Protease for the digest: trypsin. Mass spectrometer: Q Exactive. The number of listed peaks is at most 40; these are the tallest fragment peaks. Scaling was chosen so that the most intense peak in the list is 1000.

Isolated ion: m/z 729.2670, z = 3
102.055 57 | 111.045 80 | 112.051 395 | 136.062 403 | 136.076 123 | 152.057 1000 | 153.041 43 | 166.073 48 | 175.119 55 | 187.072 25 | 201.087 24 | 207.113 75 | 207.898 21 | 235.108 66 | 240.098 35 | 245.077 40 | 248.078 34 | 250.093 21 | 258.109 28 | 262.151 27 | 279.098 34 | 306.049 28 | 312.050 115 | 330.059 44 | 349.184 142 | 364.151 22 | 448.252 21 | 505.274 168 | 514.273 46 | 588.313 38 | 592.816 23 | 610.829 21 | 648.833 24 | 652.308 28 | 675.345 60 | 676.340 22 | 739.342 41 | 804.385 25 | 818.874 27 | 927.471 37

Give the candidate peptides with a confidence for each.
{"YAEQQGS[Phospho]DDEDESM[Oxidation]GVSSR": "high, 95%", "YAEQQGSDDEDES[Phospho]M[Oxidation]GVSSR": "very low, 5%"}
Positional isomers that this scan does not fully resolve.

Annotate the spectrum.
immonium E = 102.055 | immonium Y = 136.076 | y1 = 175.119 | a2 = 207.113 | b2 = 235.108 | y2 = 262.151 | y3 = 349.184 | b3 = 364.151 | y4 = 448.252 | y5 = 505.274 | y6-CH4SO = 588.313 | y6 = 652.308 | y7-CH4SO = 675.345 | y7 = 739.342 | y8-CH4SO = 804.385